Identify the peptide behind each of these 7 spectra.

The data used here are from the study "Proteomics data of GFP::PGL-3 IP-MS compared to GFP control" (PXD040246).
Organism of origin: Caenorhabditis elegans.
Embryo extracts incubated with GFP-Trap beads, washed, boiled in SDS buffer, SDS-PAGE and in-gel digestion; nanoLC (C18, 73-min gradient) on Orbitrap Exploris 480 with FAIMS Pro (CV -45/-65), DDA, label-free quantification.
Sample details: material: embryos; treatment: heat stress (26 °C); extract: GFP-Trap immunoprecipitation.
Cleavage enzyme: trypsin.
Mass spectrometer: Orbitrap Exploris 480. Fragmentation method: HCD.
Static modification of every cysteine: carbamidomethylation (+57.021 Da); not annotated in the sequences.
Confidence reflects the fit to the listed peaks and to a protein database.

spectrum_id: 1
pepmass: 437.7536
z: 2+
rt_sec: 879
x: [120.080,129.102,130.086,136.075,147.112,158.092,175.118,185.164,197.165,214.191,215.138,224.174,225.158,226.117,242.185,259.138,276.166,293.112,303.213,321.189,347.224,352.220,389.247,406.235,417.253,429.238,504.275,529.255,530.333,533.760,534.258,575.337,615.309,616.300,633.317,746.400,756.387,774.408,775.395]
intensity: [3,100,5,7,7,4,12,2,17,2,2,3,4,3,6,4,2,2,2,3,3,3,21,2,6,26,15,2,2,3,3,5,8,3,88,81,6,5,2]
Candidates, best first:
1. KIEDLTR [99%]
Peak annotations:
- y_1-NH3, 158.09
- y_1, 175.12
- a_2, 214.19
- int. LT, 215.14
- b_2-H2O, 224.17
- b_2-NH3, 225.16
- b_2, 242.19
- y_2-NH3, 259.14
- y_2, 276.17
- y_3, 389.25
- parent-NH3^2, 429.24
- y_4, 504.28
- y_5-H2O, 615.31
- y_5, 633.32
- y_6, 746.40

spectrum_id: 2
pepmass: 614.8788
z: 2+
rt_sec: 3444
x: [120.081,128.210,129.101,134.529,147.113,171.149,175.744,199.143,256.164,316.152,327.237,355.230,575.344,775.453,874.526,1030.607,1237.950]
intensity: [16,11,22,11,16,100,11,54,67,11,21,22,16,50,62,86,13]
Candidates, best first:
1. VVGVVSLSDILK [99%]
Peak annotations:
- y_1-H2O, 129.10
- y_1, 147.11
- a_2, 171.15
- b_2, 199.14
- b_3, 256.16
- a_4, 327.24
- b_4, 355.23
- y_5, 575.34
- y_7, 775.45
- y_8, 874.53
- y_10, 1030.61

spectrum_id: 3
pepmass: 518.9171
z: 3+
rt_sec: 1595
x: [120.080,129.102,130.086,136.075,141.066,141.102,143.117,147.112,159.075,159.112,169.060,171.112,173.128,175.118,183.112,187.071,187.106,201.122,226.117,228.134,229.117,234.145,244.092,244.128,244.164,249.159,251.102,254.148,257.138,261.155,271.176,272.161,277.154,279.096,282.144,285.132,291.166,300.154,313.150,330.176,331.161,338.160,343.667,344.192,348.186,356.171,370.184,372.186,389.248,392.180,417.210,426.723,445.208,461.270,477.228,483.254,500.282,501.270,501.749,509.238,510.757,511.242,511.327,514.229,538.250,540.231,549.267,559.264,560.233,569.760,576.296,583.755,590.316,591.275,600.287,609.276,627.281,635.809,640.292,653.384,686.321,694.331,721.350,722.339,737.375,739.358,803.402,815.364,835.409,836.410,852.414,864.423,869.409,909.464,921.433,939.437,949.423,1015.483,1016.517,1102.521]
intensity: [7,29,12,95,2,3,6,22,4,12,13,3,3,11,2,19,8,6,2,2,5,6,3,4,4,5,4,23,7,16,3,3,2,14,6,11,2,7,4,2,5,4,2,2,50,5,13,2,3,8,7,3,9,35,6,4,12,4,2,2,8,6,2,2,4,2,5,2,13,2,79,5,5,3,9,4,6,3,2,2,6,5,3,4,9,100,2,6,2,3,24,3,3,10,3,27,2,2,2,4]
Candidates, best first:
1. HFAPSSLEHCIEK [90%]
Peak annotations:
- immonium F, 120.08
- y_1-H2O, 129.10
- y_1-NH3, 130.09
- y_1, 147.11
- a_2, 257.14
- b_2, 285.13
- b_3-H2O, 338.16
- y_5^2, 343.67
- b_3, 356.17
- y_4, 549.27
- b_10^2, 583.76
- y_10-H2O^2, 591.28
- y_10^2, 600.29
- b_6-H2O, 609.28
- b_6, 627.28
- y_11^2, 635.81
- b_11^2, 640.29
- y_5, 686.32
- y_6, 815.36
- b_8, 869.41
- y_8, 1015.48
- y_9, 1102.52

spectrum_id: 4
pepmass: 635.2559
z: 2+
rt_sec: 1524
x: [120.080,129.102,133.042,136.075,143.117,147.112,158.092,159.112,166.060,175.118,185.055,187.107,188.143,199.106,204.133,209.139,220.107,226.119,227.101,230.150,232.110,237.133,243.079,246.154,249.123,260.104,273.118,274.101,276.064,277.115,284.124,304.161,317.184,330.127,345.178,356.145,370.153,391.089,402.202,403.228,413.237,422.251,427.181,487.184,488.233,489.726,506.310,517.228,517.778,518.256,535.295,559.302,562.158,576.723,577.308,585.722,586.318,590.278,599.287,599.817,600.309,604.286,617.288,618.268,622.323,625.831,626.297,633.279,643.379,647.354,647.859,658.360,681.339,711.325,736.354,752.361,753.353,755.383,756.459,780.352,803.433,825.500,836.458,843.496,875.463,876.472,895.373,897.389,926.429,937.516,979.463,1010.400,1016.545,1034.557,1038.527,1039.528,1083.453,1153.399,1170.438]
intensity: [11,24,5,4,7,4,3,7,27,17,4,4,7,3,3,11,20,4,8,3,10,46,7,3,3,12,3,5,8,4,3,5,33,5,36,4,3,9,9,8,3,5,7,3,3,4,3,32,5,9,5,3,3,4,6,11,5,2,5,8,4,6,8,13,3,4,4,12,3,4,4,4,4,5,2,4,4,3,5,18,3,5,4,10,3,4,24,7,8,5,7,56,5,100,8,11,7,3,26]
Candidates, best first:
1. VCDDFDDVER [99%]
Peak annotations:
- immonium F, 120.08
- immonium C(cam), 133.04
- y_1-NH3, 158.09
- y_1, 175.12
- a_2, 232.11
- b_2, 260.10
- y_2, 304.16
- int. DDV, 330.13
- int. CDD, 391.09
- y_3, 403.23
- y_4, 518.26
- y_9-H2O^2, 576.72
- y_9^2, 585.72
- y_5, 633.28
- y_6, 780.35
- y_7, 895.37
- y_8, 1010.40
- y_9-NH3, 1153.40
- y_9, 1170.44

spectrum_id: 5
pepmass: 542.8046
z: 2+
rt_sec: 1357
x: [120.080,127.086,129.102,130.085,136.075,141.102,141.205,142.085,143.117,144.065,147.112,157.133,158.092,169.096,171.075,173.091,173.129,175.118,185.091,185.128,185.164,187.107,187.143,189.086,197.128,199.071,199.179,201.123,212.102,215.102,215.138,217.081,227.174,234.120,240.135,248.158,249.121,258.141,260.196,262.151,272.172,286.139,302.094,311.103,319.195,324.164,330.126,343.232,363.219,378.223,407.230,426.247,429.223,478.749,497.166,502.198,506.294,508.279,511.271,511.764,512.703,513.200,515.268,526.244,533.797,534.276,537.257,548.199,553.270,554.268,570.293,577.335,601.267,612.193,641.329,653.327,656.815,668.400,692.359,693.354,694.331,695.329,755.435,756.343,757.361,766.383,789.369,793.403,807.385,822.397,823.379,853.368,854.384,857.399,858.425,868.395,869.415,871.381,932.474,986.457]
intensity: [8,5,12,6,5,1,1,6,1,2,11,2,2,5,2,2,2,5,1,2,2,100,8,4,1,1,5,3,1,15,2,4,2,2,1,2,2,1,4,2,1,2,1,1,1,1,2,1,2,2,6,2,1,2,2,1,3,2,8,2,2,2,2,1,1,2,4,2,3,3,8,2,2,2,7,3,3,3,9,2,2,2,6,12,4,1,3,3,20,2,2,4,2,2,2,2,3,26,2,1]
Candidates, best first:
1. DTISHVIATK [90%]
Peak annotations:
- y_1-H2O, 129.10
- y_1-NH3, 130.09
- y_1, 147.11
- a_2, 189.09
- b_2-H2O, 199.07
- b_2, 217.08
- y_2, 248.16
- y_3, 319.20
- y_7^2, 378.22
- y_8-NH3^2, 426.25
- parent-H2O^2, 533.80
- b_6, 653.33
- y_6, 668.40
- y_7, 755.44

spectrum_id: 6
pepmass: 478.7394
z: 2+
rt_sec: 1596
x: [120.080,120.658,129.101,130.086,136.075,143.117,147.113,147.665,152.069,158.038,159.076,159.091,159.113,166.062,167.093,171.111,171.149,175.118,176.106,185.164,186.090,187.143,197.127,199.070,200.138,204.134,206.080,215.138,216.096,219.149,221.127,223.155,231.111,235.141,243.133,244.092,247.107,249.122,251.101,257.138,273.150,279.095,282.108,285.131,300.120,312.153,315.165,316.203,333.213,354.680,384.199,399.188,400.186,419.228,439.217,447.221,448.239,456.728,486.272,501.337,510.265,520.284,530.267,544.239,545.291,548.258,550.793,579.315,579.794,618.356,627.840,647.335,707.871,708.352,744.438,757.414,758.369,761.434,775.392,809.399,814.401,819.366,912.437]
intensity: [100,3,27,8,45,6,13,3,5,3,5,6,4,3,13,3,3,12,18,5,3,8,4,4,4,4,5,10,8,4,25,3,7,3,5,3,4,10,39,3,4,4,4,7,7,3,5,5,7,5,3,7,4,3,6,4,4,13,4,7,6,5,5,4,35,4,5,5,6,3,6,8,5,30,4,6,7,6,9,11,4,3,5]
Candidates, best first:
1. FTYPDSVK [99%]
Peak annotations:
- immonium F, 120.08
- y_1-H2O, 129.10
- y_1-NH3, 130.09
- immonium Y, 136.08
- y_1, 147.11
- a_2, 221.13
- b_2-H2O, 231.11
- b_2, 249.12
- y_5^2, 273.15
- int. PDS-H2O, 282.11
- int. PDS, 300.12
- y_3, 333.21
- y_6^2, 354.68
- int. PDSV, 399.19
- y_4, 448.24
- y_5, 545.29
- y_6, 708.35
- y_7, 809.40

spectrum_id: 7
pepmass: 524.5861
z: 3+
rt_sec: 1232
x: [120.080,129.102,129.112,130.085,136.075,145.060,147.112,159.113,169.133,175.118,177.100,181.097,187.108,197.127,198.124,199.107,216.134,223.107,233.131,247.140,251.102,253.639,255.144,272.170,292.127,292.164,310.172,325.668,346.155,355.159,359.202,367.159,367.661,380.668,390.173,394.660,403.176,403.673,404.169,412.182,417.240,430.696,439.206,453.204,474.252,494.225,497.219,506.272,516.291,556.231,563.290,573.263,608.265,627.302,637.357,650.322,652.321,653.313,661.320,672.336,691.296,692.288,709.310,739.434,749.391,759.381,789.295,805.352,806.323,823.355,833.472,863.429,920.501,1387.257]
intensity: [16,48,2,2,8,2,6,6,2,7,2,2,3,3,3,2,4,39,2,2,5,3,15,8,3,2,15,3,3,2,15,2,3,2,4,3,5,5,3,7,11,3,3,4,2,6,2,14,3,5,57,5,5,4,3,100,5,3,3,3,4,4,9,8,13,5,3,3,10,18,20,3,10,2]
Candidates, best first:
1. SYKDNTNVSGFSPR [99%]
Peak annotations:
- immonium F, 120.08
- immonium R, 129.11
- immonium Y, 136.08
- int. SG, 145.06
- int. VS-CO, 159.11
- y_1, 175.12
- b_3-H2O^2, 181.10
- int. VS, 187.11
- a_2, 223.11
- b_2, 251.10
- y_4^2, 253.64
- y_2-NH3, 255.14
- y_2, 272.17
- int. SGF, 292.13
- int. YK, 292.16
- y_6^2, 325.67
- b_6-H2O^2, 346.16
- b_6^2, 355.16
- y_3, 359.20
- b_7-H2O^2, 403.18
- b_7^2, 412.18
- b_8-NH3^2, 453.20
- b_4, 494.23
- y_4, 506.27
- y_5, 563.29
- b_5, 608.27
- y_6, 650.32
- y_12-H2O^2, 652.32
- y_12^2, 661.32
- b_6-H2O, 691.30
- b_6-NH3, 692.29
- b_6, 709.31
- y_7, 749.39
- b_7-NH3, 806.32
- b_7, 823.36
- y_8, 863.43